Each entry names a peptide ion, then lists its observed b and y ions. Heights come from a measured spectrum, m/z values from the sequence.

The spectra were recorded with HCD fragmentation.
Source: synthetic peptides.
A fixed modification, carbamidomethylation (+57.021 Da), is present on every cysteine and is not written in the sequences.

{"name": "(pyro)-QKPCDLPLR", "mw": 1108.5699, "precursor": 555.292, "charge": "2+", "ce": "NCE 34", "peak_list": [[175.119, 240, "y1"], [240.134, 340, "b2"], [288.203, 20, "y2"], [337.187, 60, "b3"], [385.256, 350, "y3"], [387.202, 30, "y6++"], [435.729, 999, "y7++"], [497.218, 20, "b4"], [498.340, 360, "y4"], [612.245, 50, "b5"], [613.367, 270, "y5"], [725.329, 40, "b6"], [773.397, 340, "y6"], [870.450, 480, "y7"]]}

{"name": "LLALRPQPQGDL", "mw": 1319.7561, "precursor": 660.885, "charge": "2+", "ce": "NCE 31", "peak_list": [[132.102, 240, "y1"], [227.175, 539, "b2"], [247.129, 110, "y2"], [298.213, 260, "b3"], [304.150, 50, "y3"], [396.758, 60, "b7++"], [411.297, 30, "b4"], [432.209, 40, "y4"], [445.285, 20, "b8++"], [509.314, 50, "b9++"], [529.262, 759, "y5"], [537.825, 40, "b10++"], [567.398, 480, "b5"], [595.338, 50, "b11++"], [604.343, 20, "y11++"], [664.450, 20, "b6"], [754.373, 170, "y7"], [792.509, 999, "b7"], [889.562, 20, "b8"], [910.474, 150, "y8"], [1017.620, 220, "b9"], [1023.558, 150, "y9"], [1074.642, 80, "b10"], [1094.595, 579, "y10"], [1189.669, 90, "b11"], [1207.679, 70, "y11"]]}

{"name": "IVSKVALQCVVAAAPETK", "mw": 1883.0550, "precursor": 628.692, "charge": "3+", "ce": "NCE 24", "peak_list": [[147.113, 20, "y1"], [213.160, 220, "b2"], [248.160, 50, "y2"], [300.192, 20, "b3"], [344.187, 20, "y7++"], [393.721, 130, "y8++"], [420.271, 90, "b8++"], [428.287, 30, "b4"], [474.256, 320, "y4"], [500.286, 390, "b9++"], [523.271, 50, "y10++"], [527.355, 10, "b5"], [545.293, 240, "y5"], [549.821, 300, "b10++"], [587.300, 20, "y11++"], [598.392, 100, "b6"], [599.355, 210, "b11++"], [616.330, 559, "y6"], [634.873, 110, "b12++"], [643.842, 20, "y12++"], [670.392, 40, "b13++"], [687.367, 949, "y7"], [705.911, 10, "b14++"], [711.476, 100, "b7"], [786.436, 999, "y8"], [836.459, 420, "y16++"], [839.535, 160, "b8"], [885.504, 140, "y9"], [885.993, 90, "y17++"], [999.566, 190, "b9"], [1045.535, 120, "y10"], [1098.634, 210, "b10"], [1197.702, 20, "b11"]]}

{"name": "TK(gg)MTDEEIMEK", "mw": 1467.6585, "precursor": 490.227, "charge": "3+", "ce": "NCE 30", "peak_list": [[147.113, 859, "y1"], [260.644, 120, "y4++"], [276.155, 509, "y2"], [344.193, 370, "b2"], [407.196, 999, "y3"], [475.233, 380, "b3"], [520.280, 979, "y4"], [576.281, 240, "b4"], [649.323, 649, "y5"], [691.308, 549, "b5"], [778.365, 220, "y6"], [820.351, 340, "b6"], [893.392, 290, "y7"], [949.393, 300, "b7"], [994.440, 140, "y8"]]}

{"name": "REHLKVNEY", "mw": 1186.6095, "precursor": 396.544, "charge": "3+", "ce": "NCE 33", "peak_list": [[182.081, 679, "y1"], [212.109, 160, "b3++"], [268.651, 80, "b4++"], [286.151, 250, "b2"], [332.698, 280, "b5++"], [382.232, 450, "b6++"], [423.210, 939, "b3"], [439.254, 160, "b7++"], [503.775, 60, "b8++"], [536.294, 999, "b4"], [652.330, 40, "y5"], [664.389, 250, "b5"], [763.457, 110, "b6"]]}

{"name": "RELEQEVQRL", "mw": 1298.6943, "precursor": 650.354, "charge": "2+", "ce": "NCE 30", "peak_list": [[132.102, 45, "y1"], [286.151, 194, "b2"], [288.203, 75, "y2"], [393.193, 104, "b6++"], [399.235, 298, "b3"], [416.262, 75, "y3"], [442.727, 89, "b7++"], [515.330, 507, "y4"], [528.278, 626, "b4"], [584.807, 910, "b9++"], [644.373, 104, "y5"], [656.336, 253, "b5"], [772.431, 447, "y6"], [785.379, 999, "b6"], [884.447, 626, "b7"], [901.474, 224, "y7"], [1012.506, 343, "b8"], [1014.558, 298, "y8"], [1143.600, 268, "y9"]]}

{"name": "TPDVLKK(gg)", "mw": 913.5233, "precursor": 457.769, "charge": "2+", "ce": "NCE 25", "peak_list": [[199.108, 140, "b2"], [261.156, 80, "y1"], [314.135, 80, "b3"], [358.719, 20, "y5++"], [389.251, 80, "y2"], [407.245, 999, "y6++"], [413.203, 70, "b4"], [502.335, 180, "y3"], [526.287, 30, "b5"], [601.403, 100, "y4"], [654.382, 10, "b6"], [716.430, 340, "y5"], [813.483, 70, "y6"]]}